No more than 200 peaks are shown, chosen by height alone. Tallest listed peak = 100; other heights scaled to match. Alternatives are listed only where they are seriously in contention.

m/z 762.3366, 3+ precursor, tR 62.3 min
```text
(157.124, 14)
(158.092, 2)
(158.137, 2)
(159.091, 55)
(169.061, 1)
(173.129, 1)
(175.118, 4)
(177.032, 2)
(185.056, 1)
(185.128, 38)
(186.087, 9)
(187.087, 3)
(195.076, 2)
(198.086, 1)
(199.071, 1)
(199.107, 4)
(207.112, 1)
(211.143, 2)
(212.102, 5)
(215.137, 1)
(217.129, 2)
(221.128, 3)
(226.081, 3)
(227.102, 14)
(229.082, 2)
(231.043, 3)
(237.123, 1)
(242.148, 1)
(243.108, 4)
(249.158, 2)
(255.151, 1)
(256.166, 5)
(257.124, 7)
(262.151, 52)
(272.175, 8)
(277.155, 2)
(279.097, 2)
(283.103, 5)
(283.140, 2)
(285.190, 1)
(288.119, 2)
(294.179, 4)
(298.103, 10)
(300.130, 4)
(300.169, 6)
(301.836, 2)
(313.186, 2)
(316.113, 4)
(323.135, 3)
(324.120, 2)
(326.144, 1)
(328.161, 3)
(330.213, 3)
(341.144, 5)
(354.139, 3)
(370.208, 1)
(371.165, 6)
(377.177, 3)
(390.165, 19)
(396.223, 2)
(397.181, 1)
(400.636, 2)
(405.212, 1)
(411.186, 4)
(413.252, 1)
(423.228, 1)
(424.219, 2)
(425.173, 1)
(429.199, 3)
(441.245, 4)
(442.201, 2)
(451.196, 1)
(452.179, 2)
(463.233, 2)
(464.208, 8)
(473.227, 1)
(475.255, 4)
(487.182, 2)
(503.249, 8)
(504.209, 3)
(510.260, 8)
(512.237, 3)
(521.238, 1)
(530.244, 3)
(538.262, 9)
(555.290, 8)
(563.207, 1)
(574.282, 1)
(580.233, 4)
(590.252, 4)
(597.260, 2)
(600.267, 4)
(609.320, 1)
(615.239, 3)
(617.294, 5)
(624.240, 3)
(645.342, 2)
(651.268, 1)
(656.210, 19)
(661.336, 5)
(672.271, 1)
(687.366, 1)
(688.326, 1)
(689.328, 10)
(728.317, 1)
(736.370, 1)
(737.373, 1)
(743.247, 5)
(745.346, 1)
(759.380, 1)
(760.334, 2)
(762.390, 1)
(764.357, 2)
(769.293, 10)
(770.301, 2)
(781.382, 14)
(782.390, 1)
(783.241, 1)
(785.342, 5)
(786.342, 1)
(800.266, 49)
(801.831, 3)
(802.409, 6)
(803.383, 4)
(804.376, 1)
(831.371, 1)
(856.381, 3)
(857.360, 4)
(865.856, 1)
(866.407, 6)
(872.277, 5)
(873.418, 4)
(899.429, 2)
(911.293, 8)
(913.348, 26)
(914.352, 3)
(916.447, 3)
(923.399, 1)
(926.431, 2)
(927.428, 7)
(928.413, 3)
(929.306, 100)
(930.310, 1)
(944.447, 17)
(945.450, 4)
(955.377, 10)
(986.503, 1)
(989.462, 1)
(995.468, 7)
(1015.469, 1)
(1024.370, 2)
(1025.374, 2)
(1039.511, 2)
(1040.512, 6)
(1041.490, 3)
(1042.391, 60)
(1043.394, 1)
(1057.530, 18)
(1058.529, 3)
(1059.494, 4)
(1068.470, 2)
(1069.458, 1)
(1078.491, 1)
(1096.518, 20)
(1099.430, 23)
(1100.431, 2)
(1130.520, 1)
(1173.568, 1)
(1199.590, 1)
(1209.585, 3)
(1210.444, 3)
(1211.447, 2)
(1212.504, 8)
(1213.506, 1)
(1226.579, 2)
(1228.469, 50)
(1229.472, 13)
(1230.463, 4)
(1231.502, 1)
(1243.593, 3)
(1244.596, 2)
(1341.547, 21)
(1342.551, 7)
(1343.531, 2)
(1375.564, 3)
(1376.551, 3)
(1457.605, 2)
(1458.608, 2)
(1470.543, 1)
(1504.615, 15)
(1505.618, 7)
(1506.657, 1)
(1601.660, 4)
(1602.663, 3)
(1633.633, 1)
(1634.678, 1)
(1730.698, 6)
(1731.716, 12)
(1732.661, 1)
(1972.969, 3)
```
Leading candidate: LAAGQNPEYLWIGC[Glutathione]SDSR, 90%
PTMs: glutathionylation on C14; Precursor mass error: -0.4 ppm; Matched intensity: 60%; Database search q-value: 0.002; Taxon: Sordaria macrospora; Order not fixed by the main ion series: L1-A2, P7-E8
Explained peaks: 158.09 (y1-NH3), 159.09 (imm W), 175.12 (y1), 185.13 (b2), 186.09 (GQ internal), 199.11 (PE-CO internal), 212.10 (NP internal), 227.10 (PE internal), 243.11 (QN internal), 249.16 (YL-CO internal), 256.17 (b3), 257.12 (AGQ internal), 262.15 (y2), 272.18 (LW-CO internal), 277.16 (YL internal), 285.19 (a4), 300.13 (GQN internal), 300.17 (LW internal), 313.19 (b4), 323.14 (NPE-H2O internal), 328.16 (AAGQ internal), 341.14 (NPE internal), 371.17 (AGQN internal), 377.18 (y3), 390.17 (PEY internal), 397.18 (GQNP internal), 413.25 (a5), 424.22 (b5-NH3), 441.25 (b5), 463.23 (YLW internal), 464.21 (y4), 503.25 (PEYL internal), 504.21 (NPEY internal), 538.26 (b6-NH3), 555.29 (b6), 689.33 (PEYLW internal), 764.36 (b8-NH3), 781.38 (b8), 782.39 (b8 isotope), 802.41 (PEYLWI internal), 865.86 (y12^2+), 872.28 (y5), 911.29 (y6-H2O), 916.45 (a9), 926.43 (b9-H2O), 929.31 (y6), 930.31 (y6 isotope), 944.45 (b9), 945.45 (b9 isotope), 1024.37 (y7-H2O), 1025.37 (y7-NH3), 1039.51 (b10-H2O), 1040.51 (b10-NH3), 1042.39 (y7), 1043.39 (y7 isotope), 1057.53 (b10), 1058.53 (b10 isotope), 1226.58 (b11-NH3), 1228.47 (y8), 1229.47 (y8 isotope), 1341.55 (y9), 1342.55 (y9 isotope), 1504.62 (y10), 1505.62 (y10 isotope), 1730.70 (y12), 1731.72 (y12 isotope)

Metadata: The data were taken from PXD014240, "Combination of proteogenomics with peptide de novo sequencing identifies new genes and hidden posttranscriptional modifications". The sample was taken from Sordaria macrospora. Cleavage enzyme: trypsin.